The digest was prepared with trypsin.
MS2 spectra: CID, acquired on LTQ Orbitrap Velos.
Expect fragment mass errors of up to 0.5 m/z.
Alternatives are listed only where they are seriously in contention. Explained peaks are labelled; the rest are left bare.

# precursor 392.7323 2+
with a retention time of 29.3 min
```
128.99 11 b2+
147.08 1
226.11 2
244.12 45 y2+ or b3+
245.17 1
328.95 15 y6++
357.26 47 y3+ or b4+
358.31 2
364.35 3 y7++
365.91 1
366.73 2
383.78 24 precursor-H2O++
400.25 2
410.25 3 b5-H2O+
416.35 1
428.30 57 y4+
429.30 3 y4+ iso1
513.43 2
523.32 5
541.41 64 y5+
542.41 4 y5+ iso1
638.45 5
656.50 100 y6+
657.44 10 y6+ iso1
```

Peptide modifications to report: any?
None.

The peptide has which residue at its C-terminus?
Lysine, symbol K.

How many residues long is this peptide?
8 residues in total.

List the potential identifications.
GADLALPK
Certainty: confident, 99%
Other possibilities: none

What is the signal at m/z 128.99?
m/z 128.99 is b2+: the first 2 residues (GA), charge 1+.

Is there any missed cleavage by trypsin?
Zero missed sites.

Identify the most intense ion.
m/z 656.50, ion y6+, the last 6 residues (DLALPK), charge 1+.